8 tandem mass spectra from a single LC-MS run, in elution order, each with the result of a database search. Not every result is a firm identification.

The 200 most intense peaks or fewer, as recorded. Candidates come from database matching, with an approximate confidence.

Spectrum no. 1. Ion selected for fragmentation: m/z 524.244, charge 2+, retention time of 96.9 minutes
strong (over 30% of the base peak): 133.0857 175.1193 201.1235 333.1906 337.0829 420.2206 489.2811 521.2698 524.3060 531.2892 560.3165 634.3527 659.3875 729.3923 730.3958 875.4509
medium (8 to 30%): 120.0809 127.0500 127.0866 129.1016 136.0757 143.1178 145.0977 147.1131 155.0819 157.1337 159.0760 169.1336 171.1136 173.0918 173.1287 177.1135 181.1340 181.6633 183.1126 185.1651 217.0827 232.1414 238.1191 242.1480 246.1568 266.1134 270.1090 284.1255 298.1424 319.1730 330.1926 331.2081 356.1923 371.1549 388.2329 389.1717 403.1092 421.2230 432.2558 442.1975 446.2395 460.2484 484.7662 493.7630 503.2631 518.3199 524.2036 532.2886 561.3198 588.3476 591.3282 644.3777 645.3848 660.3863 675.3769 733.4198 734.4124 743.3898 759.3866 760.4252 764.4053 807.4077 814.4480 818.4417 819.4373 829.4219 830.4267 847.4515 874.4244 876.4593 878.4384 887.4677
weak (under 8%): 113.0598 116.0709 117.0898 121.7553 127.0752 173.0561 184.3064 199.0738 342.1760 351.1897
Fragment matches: 175.1193 -> y1 +R | 232.1414 -> y2 +G | 331.2081 -> y3 +V | 460.2484 -> y4 +E | 531.2892 -> y5 +A | 644.3777 -> y6 +L | 874.4244 -> y8 +DD | 173.0561 -> b2 +GD | 403.1092 -> b4 +DD | 532.2886 -> y5 isotope | 645.3848 -> y6 isotope
Potential peptides:
#1 GDDDLAEVGR as its M+1 isotope: 90%
Theoretical neutral mass: 1045.4676 Da
Matched intensity: 12%
Cleavages seen: 7 of 9

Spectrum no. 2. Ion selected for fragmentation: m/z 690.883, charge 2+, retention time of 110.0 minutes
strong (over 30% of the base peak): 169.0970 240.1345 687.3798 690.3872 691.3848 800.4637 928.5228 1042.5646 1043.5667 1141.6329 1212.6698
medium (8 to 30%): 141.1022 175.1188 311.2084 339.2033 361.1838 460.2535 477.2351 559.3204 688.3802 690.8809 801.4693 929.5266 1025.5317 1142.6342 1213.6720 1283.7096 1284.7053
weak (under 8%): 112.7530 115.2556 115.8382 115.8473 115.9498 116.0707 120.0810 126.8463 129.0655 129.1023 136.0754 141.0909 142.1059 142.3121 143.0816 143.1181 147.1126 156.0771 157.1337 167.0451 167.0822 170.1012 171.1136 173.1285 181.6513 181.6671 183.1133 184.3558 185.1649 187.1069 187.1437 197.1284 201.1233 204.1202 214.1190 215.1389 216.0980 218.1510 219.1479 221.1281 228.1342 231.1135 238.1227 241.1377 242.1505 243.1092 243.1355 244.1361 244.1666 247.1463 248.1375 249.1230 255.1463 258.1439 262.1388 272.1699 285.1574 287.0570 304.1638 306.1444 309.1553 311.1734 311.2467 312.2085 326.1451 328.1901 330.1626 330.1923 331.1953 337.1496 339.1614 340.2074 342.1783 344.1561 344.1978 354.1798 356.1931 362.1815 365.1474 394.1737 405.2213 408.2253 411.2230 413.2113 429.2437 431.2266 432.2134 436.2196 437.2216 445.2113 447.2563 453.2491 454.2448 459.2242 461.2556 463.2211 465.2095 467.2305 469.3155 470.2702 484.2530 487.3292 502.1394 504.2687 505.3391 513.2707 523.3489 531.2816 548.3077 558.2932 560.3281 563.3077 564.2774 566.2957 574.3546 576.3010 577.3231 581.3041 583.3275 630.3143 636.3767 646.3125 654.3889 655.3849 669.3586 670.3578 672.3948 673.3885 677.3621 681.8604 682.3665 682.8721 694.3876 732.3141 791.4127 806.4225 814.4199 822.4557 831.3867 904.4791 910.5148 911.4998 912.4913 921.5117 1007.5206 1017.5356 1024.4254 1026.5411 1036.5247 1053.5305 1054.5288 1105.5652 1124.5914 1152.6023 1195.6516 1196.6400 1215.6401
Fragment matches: 175.1188 -> y1 +R | 304.1638 -> y2 +E | 361.1838 -> y3 +G | 460.2535 -> y4 +V | 559.3204 -> y5 +V | 687.3798 -> y6 +Q | 800.4637 -> y7 +L | 928.5228 -> y8 +Q | 1042.5646 -> y9 +N | 1141.6329 -> y10 +V | 1212.6698 -> y11 +A | 1283.7096 -> y12 +A | 169.0970 -> b2 +PA | 240.1345 -> b3 +A | 339.2033 -> b4 +V | 453.2491 -> b5 +N | 581.3041 -> b6 +Q | 694.3876 -> b7 +L | 822.4557 -> b8 +Q | 921.5117 -> b9 +V | 344.1561 -> y3-NH3 | 670.3578 -> y6-NH3 | 910.5148 -> y8-H2O | 911.4998 -> y8-NH3 | 1025.5317 -> y9-NH3 | 513.2707 -> y9-NH3²⁺ | 1195.6516 -> y11-NH3 | 436.2196 -> b5-NH3 | 564.2774 -> b6-NH3 | 677.3621 -> b7-NH3 | 141.1022 -> a2 | 311.2084 -> a4 | 682.3665 -> parent-NH3²⁺ | 690.8809 -> parent²⁺ | 143.0816 -> internal AA | 143.1181 -> internal AV-CO | 171.1136 -> internal AV | 214.1190 -> internal VN | 228.1342 -> internal QV | 242.1505 -> internal QL | 243.1092 -> internal NQ | 285.1574 -> internal AVN | 342.1783 -> internal VNQ | 356.1931 -> internal NQL | 484.2530 -> internal NQLQ | 142.1059 -> a2 isotope | 170.1012 -> b2 isotope | 241.1377 -> b3 isotope | 312.2085 -> a4 isotope | 340.2074 -> b4 isotope | 437.2216 -> b5-NH3 isotope | 461.2556 -> y4 isotope | 560.3281 -> y5 isotope | 682.8721 -> parent-NH3²⁺ isotope | 688.3802 -> y6 isotope | 691.3848 -> parent²⁺ isotope | 801.4693 -> y7 isotope | 929.5266 -> y8 isotope | 1026.5411 -> y9-NH3 isotope | 1043.5667 -> y9 isotope | 1142.6342 -> y10 isotope | 1213.6720 -> y11 isotope | 1284.7053 -> y12 isotope
Potential peptides:
#1 PAAVNQLQVVGER: 99%
Theoretical neutral mass: 1379.7521 Da
Matched intensity: 71%
Cleavages seen: 12 of 12

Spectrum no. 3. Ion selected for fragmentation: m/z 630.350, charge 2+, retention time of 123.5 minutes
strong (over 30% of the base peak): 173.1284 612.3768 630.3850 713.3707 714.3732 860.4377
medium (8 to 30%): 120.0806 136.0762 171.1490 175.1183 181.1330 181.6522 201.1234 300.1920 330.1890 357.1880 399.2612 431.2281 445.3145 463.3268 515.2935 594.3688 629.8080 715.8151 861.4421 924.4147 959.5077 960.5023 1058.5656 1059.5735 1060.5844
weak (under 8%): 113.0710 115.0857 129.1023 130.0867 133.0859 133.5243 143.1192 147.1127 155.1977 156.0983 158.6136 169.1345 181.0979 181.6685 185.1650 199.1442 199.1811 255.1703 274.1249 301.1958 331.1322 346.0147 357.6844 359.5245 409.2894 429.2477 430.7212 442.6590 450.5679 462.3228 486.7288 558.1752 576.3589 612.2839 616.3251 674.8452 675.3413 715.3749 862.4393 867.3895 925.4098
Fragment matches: 175.1183 -> y1 +R | 616.3251 -> y6 | 713.3707 -> y7 +P | 357.1880 -> y7²⁺ | 860.4377 -> y8 +F | 430.7212 -> y8²⁺ | 959.5077 -> y9 +V | 1058.5656 -> y10 +V | 201.1234 -> b2 +TV | 300.1920 -> b3 +V | 399.2612 -> b4 +V | 173.1284 -> a2 | 171.1490 -> internal VV-CO | 199.1442 -> internal VV | 120.0806 -> F immonium | 301.1958 -> b3 isotope | 714.3732 -> y7 isotope | 715.3749 -> y7 2nd isotope | 861.4421 -> y8 isotope | 862.4393 -> y8 2nd isotope | 1059.5735 -> y10 isotope | 1060.5844 -> y10 2nd isotope
Potential peptides:
#1 TVVVFPGQGAQR as its M+1 isotope: 99%
Theoretical neutral mass: 1257.6830 Da
Matched intensity: 48%
Cleavages seen: 6 of 11

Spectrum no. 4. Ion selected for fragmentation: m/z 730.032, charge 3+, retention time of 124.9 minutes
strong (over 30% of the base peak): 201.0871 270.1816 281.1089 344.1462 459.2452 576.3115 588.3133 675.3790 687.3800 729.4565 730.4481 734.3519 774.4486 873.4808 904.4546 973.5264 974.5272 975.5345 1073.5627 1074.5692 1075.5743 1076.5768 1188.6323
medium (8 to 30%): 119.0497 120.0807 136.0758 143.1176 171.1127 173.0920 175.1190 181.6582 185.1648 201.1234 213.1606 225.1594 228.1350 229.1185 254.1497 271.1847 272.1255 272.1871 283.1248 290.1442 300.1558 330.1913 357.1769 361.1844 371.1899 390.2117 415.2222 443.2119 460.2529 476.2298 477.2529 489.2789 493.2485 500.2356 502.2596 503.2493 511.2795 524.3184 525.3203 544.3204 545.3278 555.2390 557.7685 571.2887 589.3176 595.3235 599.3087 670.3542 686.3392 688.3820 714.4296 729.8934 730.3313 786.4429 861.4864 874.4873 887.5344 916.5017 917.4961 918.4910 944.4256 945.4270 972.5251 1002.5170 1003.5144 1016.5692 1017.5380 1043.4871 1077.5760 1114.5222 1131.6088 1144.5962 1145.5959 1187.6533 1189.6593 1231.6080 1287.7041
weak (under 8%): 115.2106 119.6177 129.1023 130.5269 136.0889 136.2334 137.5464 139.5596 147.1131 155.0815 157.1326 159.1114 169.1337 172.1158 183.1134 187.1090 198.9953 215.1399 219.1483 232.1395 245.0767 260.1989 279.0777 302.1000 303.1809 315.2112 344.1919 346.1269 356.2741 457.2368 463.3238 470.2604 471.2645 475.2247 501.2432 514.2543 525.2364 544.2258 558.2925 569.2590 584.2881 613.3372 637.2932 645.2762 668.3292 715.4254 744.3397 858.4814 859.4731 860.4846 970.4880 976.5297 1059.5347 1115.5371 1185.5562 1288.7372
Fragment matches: 175.1190 -> y1 +R | 290.1442 -> y2 +D | 361.1844 -> y3 +A | 588.3133 -> y5 +QV | 687.3800 -> y6 +V | 344.1919 -> y6²⁺ | 786.4429 -> y7 +V | 873.4808 -> y8 +S | 1002.5170 -> y9 +E | 1073.5627 -> y10 +A | 1144.5962 -> y11 +A | 201.0871 -> b2 +AE | 300.1558 -> b3 +V | 371.1899 -> b4 +A | 500.2356 -> b5 +E | 599.3087 -> b6 +V | 944.4256 -> b9 +TDE | 1043.4871 -> b10 +V | 1114.5222 -> b11 +A | 1185.5562 -> b12 +A | 571.2887 -> y5-NH3 | 670.3542 -> y6-NH3 | 493.2485 -> y9-NH3²⁺ | 613.3372 -> y12-H2O²⁺ | 173.0920 -> a2 | 272.1255 -> internal AAE | 344.1462 -> internal DEV | 346.1269 -> internal TDE | 415.2222 -> internal ESVV | 501.2432 -> b5 isotope | 589.3176 -> y5 isotope | 688.3820 -> y6 isotope | 874.4873 -> y8 isotope | 945.4270 -> b9 isotope | 1003.5144 -> y9 isotope | 1074.5692 -> y10 isotope | 1145.5959 -> y11 isotope
Potential peptides:
#1 AEVAEVTDEVAAESVVQVADR as its M+1 isotope: 99%
Theoretical neutral mass: 2186.0703 Da
Matched intensity: 28%
Cleavages seen: 16 of 20

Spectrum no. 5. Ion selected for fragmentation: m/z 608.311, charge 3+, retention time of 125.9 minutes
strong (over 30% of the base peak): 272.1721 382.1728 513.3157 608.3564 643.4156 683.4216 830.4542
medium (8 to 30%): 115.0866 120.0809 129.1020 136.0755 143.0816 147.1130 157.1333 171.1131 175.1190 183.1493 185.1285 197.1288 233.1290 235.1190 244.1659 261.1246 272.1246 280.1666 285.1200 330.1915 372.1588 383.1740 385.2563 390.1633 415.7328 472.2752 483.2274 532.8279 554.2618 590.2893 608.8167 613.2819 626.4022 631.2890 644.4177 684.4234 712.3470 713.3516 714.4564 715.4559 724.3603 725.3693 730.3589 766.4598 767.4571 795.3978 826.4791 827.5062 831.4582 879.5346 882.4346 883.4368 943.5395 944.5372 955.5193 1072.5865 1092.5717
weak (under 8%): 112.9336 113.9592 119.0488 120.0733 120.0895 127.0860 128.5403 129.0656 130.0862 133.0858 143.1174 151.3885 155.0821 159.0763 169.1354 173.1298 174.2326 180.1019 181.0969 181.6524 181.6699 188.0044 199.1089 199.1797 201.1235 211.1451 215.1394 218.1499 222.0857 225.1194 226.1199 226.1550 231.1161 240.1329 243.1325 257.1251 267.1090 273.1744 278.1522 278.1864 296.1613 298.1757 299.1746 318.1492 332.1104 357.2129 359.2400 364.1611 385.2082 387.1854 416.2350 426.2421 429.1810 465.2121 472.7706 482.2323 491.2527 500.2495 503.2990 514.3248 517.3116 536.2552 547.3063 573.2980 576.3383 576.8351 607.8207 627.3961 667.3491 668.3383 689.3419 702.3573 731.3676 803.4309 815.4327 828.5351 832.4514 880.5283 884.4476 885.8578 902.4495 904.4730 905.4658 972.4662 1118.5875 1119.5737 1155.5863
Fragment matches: 285.1200 -> y2 +HE | 382.1728 -> y3 +P | 483.2274 -> y4 +T | 554.2618 -> y5 +A | 667.3491 -> y6 +L | 724.3603 -> y7 +G | 795.3978 -> y8 +A | 882.4346 -> y9 +S | 1092.5717 -> y11 +PI | 129.0656 -> b2 +AG | 257.1251 -> b3 +Q | 500.2495 -> b6 +GSV | 631.2890 -> b7 +M | 730.3589 -> b8 +V | 1155.5863 -> b13 | 267.1090 -> y2-H2O | 364.1611 -> y3-H2O | 465.2121 -> y4-H2O | 536.2552 -> y5-H2O | 482.2323 -> b6-H2O | 613.2819 -> b7-H2O | 712.3470 -> b8-H2O | 280.1666 -> internal PIS-H2O | 298.1757 -> internal PIS | 318.1492 -> internal SVM | 383.1740 -> y3 isotope | 713.3516 -> b8-H2O isotope | 725.3693 -> y7 isotope | 731.3676 -> b8 isotope | 883.4368 -> y9 isotope | 884.4476 -> y9 2nd isotope
Potential peptides:
#1 AGQGSVMVPISAGLATPHE as its M+1 isotope: 99%
Theoretical neutral mass: 1820.9091 Da
Matched intensity: 21%
Cleavages seen: 13 of 18

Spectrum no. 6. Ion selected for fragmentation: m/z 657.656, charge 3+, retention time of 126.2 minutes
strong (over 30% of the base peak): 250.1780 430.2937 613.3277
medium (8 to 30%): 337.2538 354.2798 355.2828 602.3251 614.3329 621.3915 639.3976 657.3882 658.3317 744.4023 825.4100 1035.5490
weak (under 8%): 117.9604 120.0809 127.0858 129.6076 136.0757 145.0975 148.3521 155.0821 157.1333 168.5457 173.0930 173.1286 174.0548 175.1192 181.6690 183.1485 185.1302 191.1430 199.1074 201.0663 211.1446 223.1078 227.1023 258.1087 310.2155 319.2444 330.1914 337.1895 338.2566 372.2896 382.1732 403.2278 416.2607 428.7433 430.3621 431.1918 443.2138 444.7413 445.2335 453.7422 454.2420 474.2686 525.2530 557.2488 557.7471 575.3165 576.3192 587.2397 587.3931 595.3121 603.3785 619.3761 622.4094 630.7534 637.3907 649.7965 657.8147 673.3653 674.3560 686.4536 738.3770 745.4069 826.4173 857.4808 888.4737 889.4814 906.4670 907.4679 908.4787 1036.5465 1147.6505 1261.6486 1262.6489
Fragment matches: 175.1192 -> y1 +R | 416.2607 -> y3 +QL | 602.3251 -> y5 +GE | 673.3653 -> y6 +A | 337.1895 -> y6²⁺ | 744.4023 -> y7 +A | 857.4808 -> y8 +L | 136.0757 -> Y immonium | 745.4069 -> y7 isotope
Potential peptides:
#1 YATVC(cam)GMTGTALAAGEQLR as its M+1 isotope: 80%

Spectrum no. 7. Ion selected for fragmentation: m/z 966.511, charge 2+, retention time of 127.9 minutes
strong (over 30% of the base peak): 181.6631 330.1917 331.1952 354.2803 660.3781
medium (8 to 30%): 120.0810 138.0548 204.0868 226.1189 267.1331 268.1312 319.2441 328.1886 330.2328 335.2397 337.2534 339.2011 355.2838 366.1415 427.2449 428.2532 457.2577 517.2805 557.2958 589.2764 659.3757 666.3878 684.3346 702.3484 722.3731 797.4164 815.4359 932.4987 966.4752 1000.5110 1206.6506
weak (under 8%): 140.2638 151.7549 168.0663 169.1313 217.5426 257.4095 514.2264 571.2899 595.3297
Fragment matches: 267.1331 -> y2 +TF | 722.3731 -> y7 | 932.4987 -> y9 +PL | 328.1886 -> b3 +LDV | 702.3484 -> b7 | 815.4359 -> b8 +L | 1000.5110 -> b10 +GQ | 684.3346 -> b7-H2O | 797.4164 -> b8-H2O | 339.2011 -> internal QPL | 557.2958 -> internal PSTVAT | 120.0810 -> F immonium
Potential peptides:
#1 LDVMTAALGQPLPSTVATF: 90%
Theoretical neutral mass: 1931.0074 Da
Matched intensity: 22%
Cleavages seen: 6 of 18

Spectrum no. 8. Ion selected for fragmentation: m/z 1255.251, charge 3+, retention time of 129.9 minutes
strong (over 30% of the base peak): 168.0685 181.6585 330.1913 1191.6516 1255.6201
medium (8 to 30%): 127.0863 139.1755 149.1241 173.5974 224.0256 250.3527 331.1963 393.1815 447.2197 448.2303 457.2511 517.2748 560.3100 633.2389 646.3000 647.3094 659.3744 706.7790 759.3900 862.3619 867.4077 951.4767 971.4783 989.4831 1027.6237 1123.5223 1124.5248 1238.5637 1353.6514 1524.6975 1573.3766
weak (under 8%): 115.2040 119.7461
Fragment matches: 447.2197 -> y4 | 560.3100 -> y5 +I | 659.3744 -> y6 +V | 330.1913 -> y6²⁺ | 951.4767 -> y8 +EY | 1123.5223 -> y10 +GD | 1238.5637 -> y11 +D | 646.3000 -> b6 | 759.3900 -> b7 +I | 989.4831 -> b9 +TE | 971.4783 -> b9-H2O | 647.3094 -> b6 isotope | 1124.5248 -> y10 isotope
Potential peptides:
#1 VWAAM(ox)AITEPEFGSDSAAVSTTATLDGDEYVINGEK as its M+2 isotope: 75%
#2 VW(ox)AAMAITEPEFGSDSAAVSTTATLDGDEYVINGEK as its M+2 isotope: 10%

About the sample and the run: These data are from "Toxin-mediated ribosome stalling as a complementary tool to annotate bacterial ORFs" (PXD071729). The sample derives from Mycobacterium tuberculosis H37Rv. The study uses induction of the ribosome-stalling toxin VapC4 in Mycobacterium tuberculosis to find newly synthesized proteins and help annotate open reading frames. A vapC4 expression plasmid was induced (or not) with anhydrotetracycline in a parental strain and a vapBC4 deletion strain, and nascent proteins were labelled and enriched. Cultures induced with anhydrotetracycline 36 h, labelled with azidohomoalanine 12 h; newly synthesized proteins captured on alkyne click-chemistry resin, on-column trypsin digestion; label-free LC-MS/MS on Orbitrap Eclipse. Digest: trypsin. The spectra were recorded on Orbitrap Eclipse.